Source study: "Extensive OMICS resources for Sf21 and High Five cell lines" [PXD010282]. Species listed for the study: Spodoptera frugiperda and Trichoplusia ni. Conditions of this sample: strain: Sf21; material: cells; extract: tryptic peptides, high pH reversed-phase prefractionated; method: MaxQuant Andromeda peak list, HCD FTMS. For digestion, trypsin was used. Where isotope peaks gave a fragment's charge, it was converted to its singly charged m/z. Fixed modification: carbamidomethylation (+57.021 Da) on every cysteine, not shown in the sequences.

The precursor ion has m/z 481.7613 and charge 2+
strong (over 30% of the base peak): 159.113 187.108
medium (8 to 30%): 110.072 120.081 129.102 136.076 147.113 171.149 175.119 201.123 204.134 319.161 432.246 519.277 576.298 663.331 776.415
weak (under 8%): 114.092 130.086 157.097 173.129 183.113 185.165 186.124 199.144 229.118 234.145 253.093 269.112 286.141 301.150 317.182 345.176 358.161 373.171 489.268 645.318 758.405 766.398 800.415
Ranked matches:
  SVLSSGLDGK | 99%
Modified residues: none; Monoisotopic mass: 961.5080 Da; Precursor error: +0.0 ppm; Matched intensity: 72%; Bonds covered: 8 of 9; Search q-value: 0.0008; Neutral mass: 961.508 Da; Order not shown by the fragments: S1-V2
Matched peaks: 147.11 y1+, 204.13 y2+, 319.16 y3+, 432.25 y4+, 489.27 y5+, 576.30 y6+, 663.33 y7+, 776.42 y8+, 187.11 b2+, 129.10 y1-H2O+, 130.09 y1-NH3+, 186.12 y2-H2O+, 301.15 y3-H2O+, 645.32 y7-H2O+, 758.41 y8-H2O+, 159.11 a2+, 173.13 internal-LS-CO, 183.11 internal-LS-H2O, 201.12 internal-LS, 229.12 internal-LD, 286.14 internal-GLD, 345.18 internal-LSSG, 373.17 internal-SGLD